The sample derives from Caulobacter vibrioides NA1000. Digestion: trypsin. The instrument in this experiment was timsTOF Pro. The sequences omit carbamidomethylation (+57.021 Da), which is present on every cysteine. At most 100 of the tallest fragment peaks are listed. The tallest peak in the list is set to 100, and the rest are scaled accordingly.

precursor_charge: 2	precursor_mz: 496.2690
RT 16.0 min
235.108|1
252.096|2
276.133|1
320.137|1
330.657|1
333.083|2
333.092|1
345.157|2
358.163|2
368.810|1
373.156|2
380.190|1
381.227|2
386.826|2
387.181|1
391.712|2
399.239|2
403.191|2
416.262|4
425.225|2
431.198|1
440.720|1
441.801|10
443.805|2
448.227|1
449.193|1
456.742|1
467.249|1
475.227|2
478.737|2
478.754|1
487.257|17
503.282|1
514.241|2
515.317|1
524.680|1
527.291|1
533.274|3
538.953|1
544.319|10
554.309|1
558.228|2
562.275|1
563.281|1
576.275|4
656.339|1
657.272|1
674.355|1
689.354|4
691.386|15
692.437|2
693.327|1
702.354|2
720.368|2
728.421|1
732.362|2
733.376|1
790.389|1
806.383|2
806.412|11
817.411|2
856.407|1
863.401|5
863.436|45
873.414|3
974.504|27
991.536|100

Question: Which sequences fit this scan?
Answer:
1. KGDFQLQR (near certain)

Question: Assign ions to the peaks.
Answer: y3-NH3 = 399.239, y3 = 416.262, b4-NH3 = 431.198, precursor-H2O++ = 487.257, y4-NH3 = 527.291, y4 = 544.319, b5 = 576.275, y5-NH3 = 674.355, b6 = 689.354, y5 = 691.386, y6 = 806.412, b7 = 817.411, y7 = 863.436

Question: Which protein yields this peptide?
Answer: Carboxy-terminal processing protease (CCNA_03548, A0A0H3CF90), residues 413 to 420.